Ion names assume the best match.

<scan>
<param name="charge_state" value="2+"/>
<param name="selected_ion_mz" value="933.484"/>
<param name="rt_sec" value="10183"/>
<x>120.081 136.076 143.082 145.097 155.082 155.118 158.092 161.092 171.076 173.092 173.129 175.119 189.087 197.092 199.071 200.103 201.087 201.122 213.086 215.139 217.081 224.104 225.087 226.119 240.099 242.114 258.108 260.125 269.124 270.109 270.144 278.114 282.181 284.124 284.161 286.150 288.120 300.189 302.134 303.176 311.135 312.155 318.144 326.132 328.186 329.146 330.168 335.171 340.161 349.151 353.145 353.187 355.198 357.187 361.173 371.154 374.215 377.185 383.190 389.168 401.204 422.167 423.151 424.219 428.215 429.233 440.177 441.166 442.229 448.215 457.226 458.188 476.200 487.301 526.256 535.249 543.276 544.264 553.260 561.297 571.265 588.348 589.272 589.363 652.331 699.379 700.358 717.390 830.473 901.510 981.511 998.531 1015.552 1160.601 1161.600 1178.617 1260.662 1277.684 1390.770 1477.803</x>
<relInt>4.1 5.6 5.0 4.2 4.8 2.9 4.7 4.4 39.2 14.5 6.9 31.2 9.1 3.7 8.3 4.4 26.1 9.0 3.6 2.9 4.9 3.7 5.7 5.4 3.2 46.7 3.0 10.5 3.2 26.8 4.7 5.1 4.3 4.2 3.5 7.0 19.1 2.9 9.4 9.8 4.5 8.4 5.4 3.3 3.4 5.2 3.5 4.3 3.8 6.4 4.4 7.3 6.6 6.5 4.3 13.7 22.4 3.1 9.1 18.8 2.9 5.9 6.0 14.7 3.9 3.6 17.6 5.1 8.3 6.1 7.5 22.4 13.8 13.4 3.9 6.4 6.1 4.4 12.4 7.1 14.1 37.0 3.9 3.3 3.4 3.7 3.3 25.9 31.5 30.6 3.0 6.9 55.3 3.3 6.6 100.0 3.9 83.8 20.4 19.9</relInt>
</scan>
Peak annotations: y1 +R at 175.119, y2 +Q at 303.176, y3 +A at 374.215, y4 +L at 487.301, y5 +T at 588.348, y6 +E at 717.390, y7 +L at 830.473, y8 +A at 901.510, y9 +N at 1015.552, y10 +Y at 1178.617, y11 +V at 1277.684, y12 +I at 1390.770, y13 +S at 1477.803, b2 +ST at 189.087, b3 +A at 260.125, b4 +E at 389.168, b5 +S at 476.200, y1-NH3 at 158.092, y2-NH3 at 286.150, y3-NH3 at 357.187, y6-H2O at 699.379, y6-NH3 at 700.358, y9-NH3 at 998.531, y10-H2O at 1160.601, y10-NH3 at 1161.600, y11-NH3 at 1260.662, b2-H2O at 171.076, b3-H2O at 242.114, b4-H2O at 371.154, b5-H2O at 458.188, a2 at 161.092, a4 at 361.173, internal TA-CO at 145.097, internal TA-H2O at 155.082, internal TA at 173.092, internal SI-CO at 173.129, internal ES-H2O at 199.071, internal AQ at 200.103, internal AE at 201.087, internal SI at 201.122, internal TL at 215.139, internal ES at 217.081, internal AES-H2O at 270.109, internal YN at 278.114, internal TAE-H2O at 284.124, internal AES at 288.120, internal TAE at 302.134, internal ESI-H2O at 312.155, internal ESI at 330.168, internal YNA at 349.151, internal VYN at 377.185, internal AESI at 401.204, internal NALE at 428.215, internal ESIV at 429.233, Y immonium at 136.076
First choice: STAESIVYNALETLAQR
How sure: 0.99
Elemental formula: C80H132N22O29 | Calculated mass: 1864.9531 Da | Share of listed intensity explained: 78% | Cleavages seen: 15 of 16 | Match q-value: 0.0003 | Protein's organism: Proteus mirabilis

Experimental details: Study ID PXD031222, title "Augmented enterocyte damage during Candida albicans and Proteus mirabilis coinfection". The study's record names Candida albicans and Proteus mirabilis HI4320. Conditions of this sample: strain: HI4320; medium: KBM cell culture medium; treatment: none (unconditioned medium); time: 5 h. The peptides result from digestion with trypsin. Instrument: Q Exactive HF.